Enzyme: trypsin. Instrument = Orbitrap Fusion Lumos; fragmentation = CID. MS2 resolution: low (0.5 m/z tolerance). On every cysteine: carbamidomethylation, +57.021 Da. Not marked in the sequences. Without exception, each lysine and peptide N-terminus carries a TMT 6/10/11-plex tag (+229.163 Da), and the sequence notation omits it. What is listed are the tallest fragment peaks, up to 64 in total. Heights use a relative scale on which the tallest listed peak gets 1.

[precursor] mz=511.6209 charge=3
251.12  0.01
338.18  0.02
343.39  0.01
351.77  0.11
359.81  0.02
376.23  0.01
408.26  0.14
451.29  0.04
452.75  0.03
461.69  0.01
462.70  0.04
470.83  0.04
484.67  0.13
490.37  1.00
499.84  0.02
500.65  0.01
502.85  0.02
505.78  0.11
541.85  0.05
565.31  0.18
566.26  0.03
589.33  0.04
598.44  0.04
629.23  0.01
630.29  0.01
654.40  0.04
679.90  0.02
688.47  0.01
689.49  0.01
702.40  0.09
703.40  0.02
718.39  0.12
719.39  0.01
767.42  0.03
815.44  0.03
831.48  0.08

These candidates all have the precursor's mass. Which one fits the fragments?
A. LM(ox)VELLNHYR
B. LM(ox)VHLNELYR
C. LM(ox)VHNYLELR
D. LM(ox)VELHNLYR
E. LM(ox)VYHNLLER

D, that is, LM(ox)VELHNLYR. The b and y ions that match come to 12 for A, 8 for B, 4 for C, 16 for D and 4 for E.

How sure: 99%
Explained peaks: 451.29 -> y3; 565.31 -> y4; 702.40 -> y5; 351.77 -> y5(2+); 815.44 -> y6; 408.26 -> y6(2+); 490.37 -> b2; 589.33 -> b3; 718.39 -> b4; 831.48 -> b5; 484.67 -> b6(2+); 541.85 -> b7(2+); 598.44 -> b8(2+); 505.78 -> parent-18(3+); 566.26 -> y4 M+1; 703.40 -> y5 M+1; 719.39 -> b4 M+1